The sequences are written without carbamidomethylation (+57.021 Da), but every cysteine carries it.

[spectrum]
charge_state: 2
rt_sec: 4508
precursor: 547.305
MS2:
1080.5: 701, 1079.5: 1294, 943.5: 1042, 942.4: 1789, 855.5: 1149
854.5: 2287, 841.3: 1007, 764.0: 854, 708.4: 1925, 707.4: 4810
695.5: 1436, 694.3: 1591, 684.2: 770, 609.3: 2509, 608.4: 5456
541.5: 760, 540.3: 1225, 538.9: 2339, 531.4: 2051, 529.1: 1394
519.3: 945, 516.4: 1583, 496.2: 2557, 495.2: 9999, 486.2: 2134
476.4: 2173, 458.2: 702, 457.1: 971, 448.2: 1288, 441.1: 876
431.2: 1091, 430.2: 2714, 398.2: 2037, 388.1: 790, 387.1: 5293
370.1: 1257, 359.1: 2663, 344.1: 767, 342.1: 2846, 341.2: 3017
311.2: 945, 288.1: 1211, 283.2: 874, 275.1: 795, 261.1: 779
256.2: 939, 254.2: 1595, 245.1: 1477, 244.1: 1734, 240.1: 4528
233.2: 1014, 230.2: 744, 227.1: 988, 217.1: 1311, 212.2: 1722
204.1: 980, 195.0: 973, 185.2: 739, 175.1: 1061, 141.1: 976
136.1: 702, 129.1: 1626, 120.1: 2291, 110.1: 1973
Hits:
1. [+27.9949]-NPFVLPGPPK (confidence 85%)
PTMs: formylation on the N-terminus | Formula: C53H80N12O13 | Explained intensity: 55% | Bonds covered: 8 of 9 | Protein: Titin (TTN, Q8WZ42) | Position in protein: 24741-24750
Annotated peaks: 244.1 [y2] | 341.2 [y3] | 398.2 [y4] | 495.2 [y5] | 608.4 [y6] | 707.4 [y7] | 854.5 [y8] | 476.4 [y9²⁺] | 240.1 [b2] | 387.1 [b3] | 486.2 [b4] | 129.1 [y1-H2O] | 227.1 [y2-NH3] | 370.1 [b3-NH3] | 212.2 [a2] | 359.1 [a3] | 120.1 [imm F] | 388.1 [b3 13C] | 496.2 [y5 13C] | 609.3 [y6 13C] | 708.4 [y7 13C] | 855.5 [y8 13C]

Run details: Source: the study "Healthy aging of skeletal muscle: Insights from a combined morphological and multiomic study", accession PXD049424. organism=Homo sapiens. Label-free proteomic profiling of healthy human skeletal muscle biopsies from two groups, to describe molecular differences in muscle under physiological conditions. The proteomes of the two groups were compared as part of a combined morphological, transcriptomic and proteomic study. Recorded for this sample: material: skeletal muscle biopsy; clinical group: healthy (no neuromuscular disorder); extract: whole tissue protein lysate, tryptic digest. The protease here was trypsin. Spectra were recorded on Orbitrap Fusion Lumos using HCD fragmentation. MS2 resolution: low (0.5 m/z tolerance).